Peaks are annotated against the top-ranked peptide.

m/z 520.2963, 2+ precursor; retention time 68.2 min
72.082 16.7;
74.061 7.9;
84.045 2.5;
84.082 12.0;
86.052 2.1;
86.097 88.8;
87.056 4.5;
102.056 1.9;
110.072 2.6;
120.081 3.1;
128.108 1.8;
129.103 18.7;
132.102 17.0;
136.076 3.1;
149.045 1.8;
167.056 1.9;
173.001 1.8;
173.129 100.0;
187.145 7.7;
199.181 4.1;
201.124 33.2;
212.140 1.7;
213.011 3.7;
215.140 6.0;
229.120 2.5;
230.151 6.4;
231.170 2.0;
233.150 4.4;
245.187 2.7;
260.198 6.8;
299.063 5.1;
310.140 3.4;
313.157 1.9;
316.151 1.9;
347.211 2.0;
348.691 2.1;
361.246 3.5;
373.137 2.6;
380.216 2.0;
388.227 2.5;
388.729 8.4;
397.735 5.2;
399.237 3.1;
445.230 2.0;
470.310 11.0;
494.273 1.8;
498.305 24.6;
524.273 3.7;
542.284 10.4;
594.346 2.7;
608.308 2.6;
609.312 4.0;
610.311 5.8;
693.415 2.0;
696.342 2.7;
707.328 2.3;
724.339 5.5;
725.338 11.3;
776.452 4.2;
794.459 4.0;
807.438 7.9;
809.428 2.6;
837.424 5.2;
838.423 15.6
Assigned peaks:
- 72.082: V immonium
- 74.061: T immonium
- 84.045: E-H2O immonium
- 86.097: L/I immonium
- 102.056: E immonium
- 132.102: y1
- 215.140: y2-H2O
- 233.150: y2
- 310.140: PPD internal
- 399.237: b3
- 445.230: y4
- 470.310: a4
- 498.305: b4
- 524.273: y5-H2O
- 542.284: y5
- 807.438: b7
Sequence: RELVPPDTL [0.99]
Calculated monoisotopic mass: 1038.5710 Da | Precursor mass error: +6.8 ppm | Explained intensity: 39% | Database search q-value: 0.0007 | From protein: Rho guanine nucleotide exchange factor 1 (ARHGEF1, Q92888) | Position in protein: 399-407 | Organism: Homo sapiens | Order not fixed by the main ion series: R1-L3, P6-D7

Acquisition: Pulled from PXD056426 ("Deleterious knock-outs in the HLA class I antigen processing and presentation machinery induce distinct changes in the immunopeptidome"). Sample organism: Homo sapiens. The sample: strain: HAP1; material: cultured cells; extract: HLA class I immunopeptides (W6/32 immunoprecipitation). The analysis was done without digesting the sample with a protease. These are HCD spectra acquired on Q Exactive HF.